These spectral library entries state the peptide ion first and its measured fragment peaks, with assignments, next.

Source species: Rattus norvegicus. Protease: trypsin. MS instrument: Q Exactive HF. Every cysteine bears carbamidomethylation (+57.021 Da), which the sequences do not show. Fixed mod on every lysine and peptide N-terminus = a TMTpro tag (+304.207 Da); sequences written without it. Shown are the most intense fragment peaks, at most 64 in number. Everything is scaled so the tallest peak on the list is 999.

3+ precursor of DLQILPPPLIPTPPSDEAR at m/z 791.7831
<peaks>
110.071 (26)
120.081 (22)
167.118 (29) <internal PP-CO>
171.113 (28) <internal PT-CO>
175.119 (31) <y1>
183.149 (35) <internal LP-CO>
190.082 (18)
195.113 (46) <internal PP>
199.108 (22) <internal PT>
211.144 (78) <internal LP>
230.170 (15)
246.156 (45) <y2>
305.214 (19) <intact tag>
308.197 (72) <internal LPP>
324.228 (23) <internal ILP>
375.199 (62) <y3>
377.255 (52)
393.286 (57)
405.250 (166) <internal LPPP>
420.242 (88) <b1>
421.281 (109) <internal ILPP>
451.320 (28)
490.339 (85)
518.334 (135) <internal PPPLI>
533.325 (98) <b2>
550.352 (34)
633.389 (49) <a3>
660.382 (20)
661.384 (653) <b3>
674.311 (85) <y6>
711.331 (22)
746.473 (83) <a4>
754.337 (44) <y7-NH3>
771.363 (333) <y7>
773.471 (19)
774.468 (672) <b4>
859.557 (51) <a5>
872.411 (45) <y8>
887.552 (597) <b5>
905.507 (20)
925.436 (40)
951.449 (79) <y9-H2O>
969.464 (999) <y9>
1019.594 (15)
1082.548 (84) <y10>
1166.628 (23)
1195.631 (41) <y11>
1239.690 (16)
1274.670 (15) <y12-H2O>
1292.685 (253) <y12>
1303.690 (26)
1310.728 (22)
1374.723 (26)
1375.725 (83)
1389.738 (447) <y13>
1468.777 (18) <y14-H2O>
1486.791 (321) <y14>
1600.838 (78)
1671.913 (15)
1699.905 (25)
1821.975 (32)
1885.971 (65)
1893.008 (21)
1958.007 (39)
</peaks>
Assignment confidence: high

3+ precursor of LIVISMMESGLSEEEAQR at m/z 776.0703
<peaks>
120.081 (572)
136.076 (327)
175.119 (216) <y1>
183.113 (82)
230.170 (76)
261.091 (84) <internal ME>
305.215 (97) <intact tag>
348.257 (80)
374.215 (103) <y3>
393.225 (166)
418.299 (208) <b1>
451.320 (376)
452.283 (67)
468.278 (81)
503.258 (105) <y4>
517.367 (81)
531.383 (430) <b2>
538.352 (491)
564.404 (68)
582.361 (85)
599.319 (111)
609.390 (64)
615.347 (191)
630.451 (999) <b3>
632.300 (145) <y5>
651.436 (96)
676.400 (87)
686.384 (236)
701.356 (120)
718.389 (497)
743.405 (247)
743.535 (400) <b4>
761.342 (145) <y6>
762.382 (90)
812.557 (825) <b5-H2O>
826.573 (70)
829.454 (74)
830.568 (560) <b5>
848.375 (559) <y7>
855.429 (90)
857.448 (868)
875.459 (67)
877.407 (74)
881.452 (410)
919.485 (324)
943.598 (259) <b6-H2O>
961.460 (146) <y8>
961.607 (165) <b6>
964.440 (87)
968.513 (137)
970.532 (311)
980.520 (176)
1018.481 (323) <y9>
1032.569 (101)
1041.570 (144)
1105.513 (365) <y10>
1127.592 (182)
1216.544 (76) <y11-H2O>
1234.556 (207) <y11>
1287.620 (169)
1365.597 (95) <y12>
1423.617 (103)
1441.628 (99)
1551.912 (301)
</peaks>
Assignment confidence: high

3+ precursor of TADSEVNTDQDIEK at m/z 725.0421
<peaks>
110.071 (55)
171.076 (27)
188.103 (25) <internal NT-CO>
198.087 (42) <internal NT-H2O>
199.071 (49) <internal SE-H2O>
201.123 (28)
214.119 (34) <internal VN>
216.098 (98) <internal NT>
217.082 (50) <internal SE>
226.082 (22)
227.066 (32)
230.170 (65)
233.180 (31)
244.093 (78) <internal DQ>
305.215 (63) <intact tag>
313.114 (39) <internal NTD-H2O>
314.098 (29)
323.225 (77)
331.125 (27) <internal NTD>
342.093 (34)
359.120 (57) <internal DQD>
388.288 (32)
406.262 (50) <b1>
425.128 (22)
442.157 (34)
450.317 (22)
451.320 (375) <y1>
460.167 (46) <internal TDQD>
477.299 (53) <b2>
556.200 (32)
557.183 (45)
562.352 (98) <y2-H2O>
574.211 (33)
579.360 (31)
580.363 (659) <y2>
592.327 (211) <b3>
647.442 (26)
661.348 (72) <b4-H2O>
679.359 (152) <b4>
693.447 (253) <y3>
762.397 (26)
780.406 (119) <a5>
790.390 (121) <b5-H2O>
807.399 (49)
808.401 (999) <b5>
808.472 (242) <y4>
879.474 (71) <a6>
889.459 (41) <b6-H2O>
906.468 (27)
907.469 (552) <b6>
918.520 (35) <y5-H2O>
919.506 (71) <y5-NH3>
936.533 (68) <y5>
942.595 (41)
961.467 (33)
993.518 (22) <a7>
1021.512 (241) <b7>
1051.560 (64) <y6>
1122.561 (87) <b8>
1237.588 (80) <b9>
1463.648 (21) <b11-NH3>
1480.674 (35) <b11>
1601.792 (23)
2084.979 (23)
</peaks>
Assignment confidence: high